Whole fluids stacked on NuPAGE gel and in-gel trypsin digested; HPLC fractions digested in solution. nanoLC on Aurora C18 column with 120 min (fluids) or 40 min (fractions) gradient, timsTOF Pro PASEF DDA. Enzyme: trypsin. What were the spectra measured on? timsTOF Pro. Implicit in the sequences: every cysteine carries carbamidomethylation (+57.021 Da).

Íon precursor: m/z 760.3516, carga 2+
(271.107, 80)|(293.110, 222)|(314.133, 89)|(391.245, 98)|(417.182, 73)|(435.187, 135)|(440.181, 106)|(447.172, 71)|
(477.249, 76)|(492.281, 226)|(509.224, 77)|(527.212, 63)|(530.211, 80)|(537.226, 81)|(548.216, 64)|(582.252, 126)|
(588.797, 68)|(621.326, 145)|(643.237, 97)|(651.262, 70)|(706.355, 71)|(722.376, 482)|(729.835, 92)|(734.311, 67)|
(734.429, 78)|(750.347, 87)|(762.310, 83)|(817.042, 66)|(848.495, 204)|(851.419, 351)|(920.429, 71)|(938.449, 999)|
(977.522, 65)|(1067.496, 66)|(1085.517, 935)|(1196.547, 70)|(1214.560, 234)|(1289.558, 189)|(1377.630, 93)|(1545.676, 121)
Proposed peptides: {"AAYEFSETETMLK": 0.99}
Modified residues: none | Elemental formula: C67H102N14O24S | Calculated monoisotopic mass: 1518.6912 Da | Error: -1.7 ppm | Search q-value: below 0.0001 | Precursor neutral mass: 1518.689 Da
Labelled peaks: 938.449 = y8, 1085.517 = y9, 722.376 = y6, 851.419 = y7, 1214.560 = y10, 492.281 = y4, 293.110 = int(YE), 621.326 = y5, 435.187 = b4, 582.252 = b5, 440.181 = int(YEF), 1377.630 = y11, 417.182 = b4-H2O, 447.172 = int(SETE), 920.429 = y8-H2O, 1196.547 = y10-H2O, 1067.496 = y9-H2O, 527.212 = int(YEFS)